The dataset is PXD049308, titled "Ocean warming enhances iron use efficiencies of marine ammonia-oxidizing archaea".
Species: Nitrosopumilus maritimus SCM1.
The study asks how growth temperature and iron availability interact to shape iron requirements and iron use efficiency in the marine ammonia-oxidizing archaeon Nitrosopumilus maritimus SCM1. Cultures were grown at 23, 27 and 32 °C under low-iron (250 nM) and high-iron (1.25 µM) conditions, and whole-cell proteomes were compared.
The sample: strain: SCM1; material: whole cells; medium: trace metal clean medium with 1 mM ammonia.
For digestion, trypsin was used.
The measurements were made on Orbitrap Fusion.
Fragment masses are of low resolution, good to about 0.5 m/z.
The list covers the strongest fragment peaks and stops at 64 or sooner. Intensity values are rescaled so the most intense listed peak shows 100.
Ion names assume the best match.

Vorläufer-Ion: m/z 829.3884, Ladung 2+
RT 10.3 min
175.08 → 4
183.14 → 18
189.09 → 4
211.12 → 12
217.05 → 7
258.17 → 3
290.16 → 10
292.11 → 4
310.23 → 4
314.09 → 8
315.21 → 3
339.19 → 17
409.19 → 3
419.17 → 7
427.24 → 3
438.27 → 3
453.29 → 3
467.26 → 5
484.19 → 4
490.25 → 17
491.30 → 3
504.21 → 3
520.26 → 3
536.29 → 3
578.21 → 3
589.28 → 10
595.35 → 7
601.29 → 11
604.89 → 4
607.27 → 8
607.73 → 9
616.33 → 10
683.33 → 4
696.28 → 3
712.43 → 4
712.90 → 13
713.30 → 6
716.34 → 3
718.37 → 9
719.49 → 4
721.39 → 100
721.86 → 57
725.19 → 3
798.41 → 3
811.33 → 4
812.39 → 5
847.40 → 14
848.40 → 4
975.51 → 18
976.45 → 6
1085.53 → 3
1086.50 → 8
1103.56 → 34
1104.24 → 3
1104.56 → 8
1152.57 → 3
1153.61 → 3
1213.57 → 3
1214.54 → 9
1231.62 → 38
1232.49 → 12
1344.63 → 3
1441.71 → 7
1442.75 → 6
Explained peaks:
ion	m/z
y1	175.08
y2	290.16
y3	419.17
y4	490.25
y5	589.28
y6	718.37
y7	847.40
y8	975.51
y9	1103.56
y10	1231.62
y10 2+	616.33
y11	1344.63
y12	1441.71
y12 2+	721.39
b2	217.05
b3	314.09
b4	427.24
b6	683.33
b7	811.33
y9-H2O	1085.53
y9-NH3	1086.50
y10-H2O	1213.57
y10-NH3	1214.54
b4-H2O	409.19
a2	189.09
y4 13C	491.30
y6 13C	719.49
y7 13C	848.40
y8 13C	976.45
y10 13C	1232.49
y12 13C	1442.75
Matches:
#1 SEPIQQQEEVAEDR	confident, 99%
Mods: none | Elemental formula: C67H108N20O29 | Calculated monoisotopic mass: 1656.7591 Da | Error: +1.9 ppm | Cleavages seen: 12 of 13 | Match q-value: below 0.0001 | From protein: Vitamin B12-dependent ribonucleotide reductase (Nmar_1627, A9A645) | Taxon: Nitrosopumilus maritimus | Observed mass: 1656.762 Da | Residues whose order the peaks leave open: S1-E2